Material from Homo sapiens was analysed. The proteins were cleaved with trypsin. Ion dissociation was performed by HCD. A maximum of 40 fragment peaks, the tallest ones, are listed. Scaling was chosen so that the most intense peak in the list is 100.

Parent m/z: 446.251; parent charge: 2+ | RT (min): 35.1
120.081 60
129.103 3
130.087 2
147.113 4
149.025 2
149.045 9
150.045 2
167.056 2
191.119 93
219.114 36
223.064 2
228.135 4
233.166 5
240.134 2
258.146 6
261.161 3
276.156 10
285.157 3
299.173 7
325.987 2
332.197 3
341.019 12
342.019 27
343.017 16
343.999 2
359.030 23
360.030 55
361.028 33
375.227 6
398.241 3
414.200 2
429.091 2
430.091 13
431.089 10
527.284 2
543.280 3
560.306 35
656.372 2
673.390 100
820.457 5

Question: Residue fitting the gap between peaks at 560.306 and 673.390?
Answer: The residue matching the gap of 113.084 is leucine or isoleucine (L/I), residue mass 113.084.

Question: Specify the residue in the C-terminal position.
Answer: That is lysine (K).

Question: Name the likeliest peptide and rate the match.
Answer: AFLNAVEK - confident

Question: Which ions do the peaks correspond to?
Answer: 673.390 is y6, 191.119 is a2, 120.081 is imm. F, 219.114 is b2, 560.306 is y5, 276.156 is y2, 299.173 is internal-LNA, 258.146 is y2-18, 375.227 is y3, 820.457 is y7, 233.166 is internal-FL-28, 147.113 is y1, 228.135 is internal-LN, 285.157 is internal-NAV, 261.161 is internal-FL, 543.280 is y5-17, 398.241 is internal-LNAV, 129.103 is y1-18, 332.197 is b3, 130.087 is y1-17, 414.200 is internal-NAVE

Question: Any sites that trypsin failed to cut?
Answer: No, none.

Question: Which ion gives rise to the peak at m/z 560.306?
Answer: Identity of m/z 560.306: y5 - the last 5 residues (NAVEK), charge 1+.

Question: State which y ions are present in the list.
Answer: y1, y2, y3, y5, y6 and y7.

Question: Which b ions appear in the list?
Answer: b2 and b3.